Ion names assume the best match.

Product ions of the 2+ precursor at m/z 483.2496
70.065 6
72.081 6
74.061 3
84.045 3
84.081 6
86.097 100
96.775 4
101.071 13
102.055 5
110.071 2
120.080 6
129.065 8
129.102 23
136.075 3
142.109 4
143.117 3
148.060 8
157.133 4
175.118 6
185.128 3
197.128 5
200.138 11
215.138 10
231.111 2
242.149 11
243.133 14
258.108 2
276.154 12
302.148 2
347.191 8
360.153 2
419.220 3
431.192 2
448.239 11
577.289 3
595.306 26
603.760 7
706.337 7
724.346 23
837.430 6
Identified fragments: 148.060 (y1) | 276.154 (y2) | 347.191 (y3) | 448.239 (y4) | 595.306 (y5) | 724.346 (y6) | 837.430 (y7) | 419.220 (y7^2) | 129.065 (b2) | 242.149 (b3) | 706.337 (y6-18) | 101.071 (a2) | 157.133 (int. AI-28) | 185.128 (int. AI) | 200.138 (int. AK) | 215.138 (int. IE-28) | 243.133 (int. IE) | 74.061 (immonium T) | 84.045 (immonium E-18) | 84.081 (immonium K-17) | 86.097 (immonium L/I) | 102.055 (immonium E) | 120.080 (immonium F)
Peptide call: GAIEFTAKE (0.99)
Monoisotopic mass: 964.4866 Da
Precursor error: -2.0 ppm
Matched intensity: 78%
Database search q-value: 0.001
Neutral mass: 964.485 Da

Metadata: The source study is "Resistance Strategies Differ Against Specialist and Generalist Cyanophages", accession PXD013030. The sample: organism: Synechococcus; treatment: cyanophage infection. The protease used was trypsin. Recorded with HCD fragmentation (instrument: Q Exactive).